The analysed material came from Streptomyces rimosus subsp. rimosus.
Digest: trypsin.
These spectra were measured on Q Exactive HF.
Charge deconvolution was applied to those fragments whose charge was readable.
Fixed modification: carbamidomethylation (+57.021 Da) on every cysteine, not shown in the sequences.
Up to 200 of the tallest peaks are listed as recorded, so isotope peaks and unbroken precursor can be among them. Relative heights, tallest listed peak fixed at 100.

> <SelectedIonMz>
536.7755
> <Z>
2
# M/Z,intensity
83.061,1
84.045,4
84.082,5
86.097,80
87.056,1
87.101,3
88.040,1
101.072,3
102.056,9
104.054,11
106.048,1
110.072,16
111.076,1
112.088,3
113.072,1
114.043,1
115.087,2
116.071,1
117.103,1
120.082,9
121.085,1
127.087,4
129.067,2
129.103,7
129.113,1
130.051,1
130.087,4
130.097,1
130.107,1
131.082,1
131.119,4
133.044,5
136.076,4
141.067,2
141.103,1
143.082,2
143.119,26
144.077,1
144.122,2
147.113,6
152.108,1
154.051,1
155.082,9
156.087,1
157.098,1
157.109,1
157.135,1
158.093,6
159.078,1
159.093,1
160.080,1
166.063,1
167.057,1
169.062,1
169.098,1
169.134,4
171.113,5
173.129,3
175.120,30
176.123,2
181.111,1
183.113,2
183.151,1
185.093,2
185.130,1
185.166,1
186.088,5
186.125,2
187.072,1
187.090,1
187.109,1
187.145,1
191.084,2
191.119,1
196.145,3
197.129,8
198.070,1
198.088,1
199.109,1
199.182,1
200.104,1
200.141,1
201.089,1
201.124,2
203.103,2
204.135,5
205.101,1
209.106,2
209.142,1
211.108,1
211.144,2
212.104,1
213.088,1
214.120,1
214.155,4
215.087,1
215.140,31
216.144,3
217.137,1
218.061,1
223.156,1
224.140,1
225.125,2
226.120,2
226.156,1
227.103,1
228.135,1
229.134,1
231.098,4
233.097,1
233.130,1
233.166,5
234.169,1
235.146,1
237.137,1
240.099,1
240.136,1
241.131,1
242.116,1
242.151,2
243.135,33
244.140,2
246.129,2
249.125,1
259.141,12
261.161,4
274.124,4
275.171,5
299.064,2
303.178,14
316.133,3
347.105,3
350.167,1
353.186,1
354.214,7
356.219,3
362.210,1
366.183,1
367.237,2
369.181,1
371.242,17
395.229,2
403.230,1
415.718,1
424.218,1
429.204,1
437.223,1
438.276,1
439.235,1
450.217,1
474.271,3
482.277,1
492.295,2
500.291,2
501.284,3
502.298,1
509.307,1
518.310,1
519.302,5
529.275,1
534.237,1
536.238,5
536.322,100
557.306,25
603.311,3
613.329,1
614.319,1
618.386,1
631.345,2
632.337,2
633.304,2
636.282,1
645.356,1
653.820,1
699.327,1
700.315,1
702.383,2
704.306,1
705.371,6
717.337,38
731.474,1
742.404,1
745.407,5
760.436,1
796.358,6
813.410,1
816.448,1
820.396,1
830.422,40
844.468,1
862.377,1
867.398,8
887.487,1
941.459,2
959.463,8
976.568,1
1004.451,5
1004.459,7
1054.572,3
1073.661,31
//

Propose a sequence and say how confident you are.
  LELCGEPVR: secure

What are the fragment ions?
175.120 y(1)
371.242 y(3)
557.306 y(5)
717.337 y(6)
830.422 y(7)
415.718 y(7)++
959.463 y(8)
243.135 b(2)
356.219 b(3)
157.109 y(1)-H2O
158.093 y(1)-NH3
354.214 y(3)-NH3
482.277 y(4)-H2O
699.327 y(6)-H2O
700.315 y(6)-NH3
350.167 y(6)-H2O++
941.459 y(8)-H2O
225.125 b(2)-H2O
215.140 a(2)
159.078 internal GE-CO
169.062 internal GE-H2O
169.134 internal PV-CO
187.072 internal GE
197.129 internal PV
199.109 internal EP-CO
218.061 internal CG
227.103 internal EP
246.129 internal LC-CO
274.124 internal LC
347.105 internal CGE
84.045 immonium E-H2O
86.097 immonium L/I
102.056 immonium E
112.088 immonium R-NH3
129.113 immonium R
133.044 immonium C(cam)
87.101 immonium L/I 13C
176.123 y(1) 13C
216.144 a(2) 13C
244.140 b(2) 13C

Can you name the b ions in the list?
b2 and b3.

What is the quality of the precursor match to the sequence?
m/z calculated: 536.7764. Resulting error: -1.7 ppm.

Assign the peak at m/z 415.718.
Ion: y(7)++. m/z: 415.718. Corresponds to the last 7 residues (LCGEPVR), charge 2+.

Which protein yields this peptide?
NADP-dependent 3-hydroxy acid dehydrogenase YdfG (ydfG, A0ABY3Z3P7), residues 174 to 182.